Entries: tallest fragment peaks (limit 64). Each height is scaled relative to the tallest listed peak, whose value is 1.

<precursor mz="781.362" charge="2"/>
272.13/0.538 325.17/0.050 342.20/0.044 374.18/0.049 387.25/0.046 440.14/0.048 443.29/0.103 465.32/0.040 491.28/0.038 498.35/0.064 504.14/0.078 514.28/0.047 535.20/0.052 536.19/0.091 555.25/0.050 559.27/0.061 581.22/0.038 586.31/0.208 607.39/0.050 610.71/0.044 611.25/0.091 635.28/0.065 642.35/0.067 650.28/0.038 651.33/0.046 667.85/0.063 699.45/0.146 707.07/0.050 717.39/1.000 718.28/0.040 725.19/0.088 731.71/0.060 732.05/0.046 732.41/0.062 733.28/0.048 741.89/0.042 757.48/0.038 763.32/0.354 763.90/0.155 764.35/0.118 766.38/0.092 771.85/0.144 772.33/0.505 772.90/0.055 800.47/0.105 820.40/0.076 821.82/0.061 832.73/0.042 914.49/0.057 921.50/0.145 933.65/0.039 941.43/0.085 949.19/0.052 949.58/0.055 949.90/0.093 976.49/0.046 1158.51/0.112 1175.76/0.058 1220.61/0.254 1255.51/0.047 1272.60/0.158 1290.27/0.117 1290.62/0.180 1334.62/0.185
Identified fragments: y2 272.13 | b3-17 325.17 | b3 342.20 | y3 387.25 | a5 498.35 | y5 586.31 | y11(2+) 611.25 | y12(2+) 667.85 | y13(2+) 717.39 | precursor-18(2+) 772.33 | y7 820.40 | y8 921.50 | b9 976.49 | b11-17 1158.51 | y11 1220.61 | b12-18 1272.60 | b12 1290.62 | y12 1334.62
Hits:
1. QVNPSDTSFQADPR: 0.99
Mods: none; Formula: C65H100N20O25; Calculated mass: 1560.7168 Da; Intensity explained: 53%; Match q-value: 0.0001; Protein match: Hemerythrin-like domain-containing protein (AB1Y20_012473, A0AB34IKY2); Species: Prymnesium parvum; Precursor neutral mass: 1560.709 Da; Order taken from the database: P4-D6, S8-F9, Q10-A11, P13-R14

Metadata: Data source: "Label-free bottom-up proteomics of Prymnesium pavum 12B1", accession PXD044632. Sample: Prymnesium parvum. Sample details: strain: 12B1; material: lyophilized cell pellet; extract: tryptic peptides (urea/SDS lysate). Cleavage enzyme: trypsin. Fragmentation: CID; instrument: Orbitrap Fusion. Low-resolution MS/MS; allow 0.5 m/z on fragment masses.